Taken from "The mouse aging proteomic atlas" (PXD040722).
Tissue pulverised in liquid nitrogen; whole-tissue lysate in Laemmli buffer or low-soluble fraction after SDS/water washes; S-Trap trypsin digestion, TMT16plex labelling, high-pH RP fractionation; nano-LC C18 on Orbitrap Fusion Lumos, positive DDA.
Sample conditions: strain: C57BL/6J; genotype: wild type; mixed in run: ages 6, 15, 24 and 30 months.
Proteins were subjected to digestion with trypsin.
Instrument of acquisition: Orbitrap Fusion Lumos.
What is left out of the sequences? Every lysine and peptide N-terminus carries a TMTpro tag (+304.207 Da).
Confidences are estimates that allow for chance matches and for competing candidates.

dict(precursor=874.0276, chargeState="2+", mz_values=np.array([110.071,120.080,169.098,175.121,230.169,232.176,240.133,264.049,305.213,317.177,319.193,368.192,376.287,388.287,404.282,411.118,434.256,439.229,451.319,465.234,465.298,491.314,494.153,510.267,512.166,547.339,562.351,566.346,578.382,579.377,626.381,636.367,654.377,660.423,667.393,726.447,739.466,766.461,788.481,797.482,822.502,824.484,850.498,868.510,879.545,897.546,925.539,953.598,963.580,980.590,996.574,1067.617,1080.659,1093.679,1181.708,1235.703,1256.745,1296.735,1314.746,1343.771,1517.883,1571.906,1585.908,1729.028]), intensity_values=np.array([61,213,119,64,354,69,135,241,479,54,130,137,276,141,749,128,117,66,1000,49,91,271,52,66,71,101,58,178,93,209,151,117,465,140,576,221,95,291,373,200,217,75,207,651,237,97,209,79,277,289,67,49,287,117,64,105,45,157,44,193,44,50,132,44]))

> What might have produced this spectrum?
VSYLTLVTDK - 99%

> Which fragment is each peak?
305.213 = whole tag | 376.287 = a1 | 404.282 = b1 | 451.319 = y1 | 465.234 = internal SYLT | 491.314 = b2 | 547.339 = y7^2 | 566.346 = y2 | 626.381 = a3 | 636.367 = b3-H2O | 654.377 = b3 | 667.393 = y3 | 766.461 = y4 | 850.498 = b5-H2O | 868.510 = b5 | 879.545 = y5 | 963.580 = b6-H2O | 980.590 = y6 | 1080.659 = b7 | 1093.679 = y7 | 1181.708 = b8 | 1256.745 = y8 | 1296.735 = b9 | 1343.771 = y9

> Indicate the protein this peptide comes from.
Autophagy protein 5 (Atg5, Q99J83), residues 42 to 51.